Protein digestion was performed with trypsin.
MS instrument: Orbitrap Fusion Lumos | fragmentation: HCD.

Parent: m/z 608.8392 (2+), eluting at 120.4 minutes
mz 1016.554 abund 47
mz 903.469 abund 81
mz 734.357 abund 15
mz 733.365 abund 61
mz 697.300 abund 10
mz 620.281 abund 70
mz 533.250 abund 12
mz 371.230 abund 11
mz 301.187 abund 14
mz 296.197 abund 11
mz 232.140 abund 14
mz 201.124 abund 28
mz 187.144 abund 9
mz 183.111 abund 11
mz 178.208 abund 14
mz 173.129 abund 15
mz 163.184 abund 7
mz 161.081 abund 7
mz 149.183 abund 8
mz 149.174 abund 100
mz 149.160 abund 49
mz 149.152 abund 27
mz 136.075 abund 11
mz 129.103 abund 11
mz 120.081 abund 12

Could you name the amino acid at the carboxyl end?
Arginine, written R.

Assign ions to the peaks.
232.14 is y2, 533.25 is y4, 620.28 is y5, 733.37 is y6, 903.47 is y8, 1016.55 is y9, 201.12 is b2, 371.23 is b4, 183.11 is b2-H2O, 296.20 is b3-H2O, 173.13 is a2

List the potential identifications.
VTIGLLSWDGR
Chance of being right: 0.99

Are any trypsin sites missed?
There are none.

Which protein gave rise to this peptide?
Inter-alpha-trypsin inhibitor heavy chain 4 (ITIH4, F7GAG4), residues 854 to 864; number of other genes with the same peptide: 1.

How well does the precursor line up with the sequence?
Referenced to the computed m/z of 608.8379, the error is +2.2 ppm.